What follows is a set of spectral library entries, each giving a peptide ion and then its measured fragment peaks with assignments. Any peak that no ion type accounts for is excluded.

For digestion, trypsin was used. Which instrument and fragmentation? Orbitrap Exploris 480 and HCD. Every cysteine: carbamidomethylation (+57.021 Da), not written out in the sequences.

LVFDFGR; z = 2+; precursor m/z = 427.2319
(120.081,35%) [immonium F] (175.119,10%) [y1] (185.165,85%) [a2] (213.160,23%) [b2]
(235.107,4%) [FD-CO internal] (263.102,5%) [FD internal] (362.180,4%) [y3-NH3] (379.209,38%) [y3]
(494.235,16%) [y4] (641.304,100%) [y5] (740.371,19%) [y6]
Match probability: 99%

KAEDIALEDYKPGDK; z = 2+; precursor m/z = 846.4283
(129.102,38%) [y1-H2O] (136.075,5%) [immonium Y] (147.113,8%) [y1] (200.140,6%) [b2]
(270.108,5%) [PGD internal] (316.114,5%) [AED internal] (329.182,10%) [b3] (398.203,13%) [y4-H2O]
(416.214,100%) [y4] (426.198,7%) [b4-H2O] (429.196,7%) [AEDI internal] (444.208,24%) [b4]
(529.298,7%) [a5] (544.308,10%) [y5] (557.293,25%) [b5] (628.329,19%) [b6]
(707.373,33%) [y6] (741.414,17%) [b7] (746.859,10%) [y13++] (773.374,25%) [b14++]
(782.379,29%) [y14++] (822.398,14%) [y7] (837.424,33%) [precursor-H2O++] (870.456,13%) [b8]
(951.442,25%) [y8] (985.483,35%) [b9] (1064.526,28%) [y9] (1135.563,48%) [y10]
(1148.545,14%) [b10] (1248.648,20%) [y11] (1276.640,41%) [b11] (1363.674,11%) [y12]
(1492.718,9%) [y13] (1563.754,11%) [y14]
Match probability: 99%

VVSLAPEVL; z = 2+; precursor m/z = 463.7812
(102.055,11%) [immonium E] (132.101,100%) [y1] (171.149,51%) [a2] (199.144,28%) [b2]
(231.169,33%) [y2] (272.160,13%) [SLA internal] (298.139,12%) [APE internal] (326.172,37%) [PEV internal]
(371.226,44%) [VSLA internal] (381.250,19%) [b4-H2O] (399.261,11%) [b4] (452.285,12%) [b5-H2O]
(457.265,29%) [y4] (470.298,45%) [b5] (678.387,11%) [b7-H2O] (696.394,12%) [b7]
Match probability: 99%

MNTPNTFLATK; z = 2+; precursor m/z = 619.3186
(104.053,51%) [immonium M] (120.081,10%) [immonium F] (129.102,20%) [y1-H2O] (130.086,9%) [y1-NH3]
(147.113,22%) [y1] (216.098,24%) [NT internal] (229.064,13%) [b2-NH3] (246.090,65%) [b2]
(248.160,12%) [y2] (319.197,12%) [y3] (347.138,25%) [b3] (432.284,8%) [y4]
(446.251,28%) [y8++] (487.769,26%) [y9-H2O++] (496.774,12%) [y9++] (544.791,11%) [y10-H2O++]
(579.353,7%) [y5] (610.313,6%) [precursor-H2O++] (644.338,6%) [PNTFLA internal] (680.399,12%) [y6]
(794.442,17%) [y7] (873.484,6%) [y8-H2O] (891.493,100%) [y8] (992.540,29%) [y9]
(1106.581,12%) [y10]
Match probability: 99%

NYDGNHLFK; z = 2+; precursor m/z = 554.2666
(110.071,13%) [immonium H] (120.081,19%) [immonium F] (129.102,42%) [y1-H2O] (130.086,18%) [y1-NH3]
(136.076,72%) [immonium Y] (147.113,36%) [y1] (250.118,100%) [a2] (278.113,16%) [b2]
(294.180,18%) [y2] (424.155,11%) [DGNH internal] (545.748,25%) [precursor-NH3++] (715.389,35%) [y6]
(813.393,11%) [y7-NH3] (830.415,97%) [y7] (993.481,13%) [y8]
Match probability: 99%